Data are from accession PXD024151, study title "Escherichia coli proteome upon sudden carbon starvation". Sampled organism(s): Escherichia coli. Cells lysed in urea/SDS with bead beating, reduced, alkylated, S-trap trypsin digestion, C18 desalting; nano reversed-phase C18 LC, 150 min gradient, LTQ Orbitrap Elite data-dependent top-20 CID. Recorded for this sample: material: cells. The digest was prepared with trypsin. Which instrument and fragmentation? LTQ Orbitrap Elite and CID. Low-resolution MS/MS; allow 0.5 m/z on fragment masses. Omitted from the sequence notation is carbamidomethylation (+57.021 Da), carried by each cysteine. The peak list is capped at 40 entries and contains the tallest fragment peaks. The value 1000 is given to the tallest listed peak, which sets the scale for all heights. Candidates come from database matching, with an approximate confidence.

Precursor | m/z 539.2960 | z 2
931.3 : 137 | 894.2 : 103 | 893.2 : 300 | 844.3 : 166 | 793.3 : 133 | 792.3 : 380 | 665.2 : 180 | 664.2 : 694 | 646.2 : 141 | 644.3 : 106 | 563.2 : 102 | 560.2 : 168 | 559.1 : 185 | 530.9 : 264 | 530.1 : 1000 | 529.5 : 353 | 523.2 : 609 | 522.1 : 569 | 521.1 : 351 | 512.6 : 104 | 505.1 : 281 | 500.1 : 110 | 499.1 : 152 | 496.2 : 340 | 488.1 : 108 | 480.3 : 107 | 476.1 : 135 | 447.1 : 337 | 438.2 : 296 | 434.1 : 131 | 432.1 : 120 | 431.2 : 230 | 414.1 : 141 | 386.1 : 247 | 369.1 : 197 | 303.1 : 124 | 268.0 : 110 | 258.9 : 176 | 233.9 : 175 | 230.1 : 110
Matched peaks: 233.9 y2+; 434.1 y4+; 563.2 y5+; 664.2 y6+; 792.3 y7+; 893.2 y8+; 447.1 y8++; 496.2 y9++; 414.1 b4+; 644.3 b6+; 844.3 b8+; 931.3 b9+; 646.2 y6-H2O+; 268.0 b3-H2O+; 386.1 a4+; 530.1 precursor-H2O++; 665.2 y6+ M+1; 793.3 y7+ M+1; 894.2 y8+ M+1
Proposed peptides: {"SPTKTETVSK": "confident, 99%"}
Chemical formula: C45H80N12O18; Calculated monoisotopic mass: 1076.5714 Da; Error: +5.6 ppm; Share of listed intensity explained: 51%; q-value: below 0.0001; Organism: Escherichia coli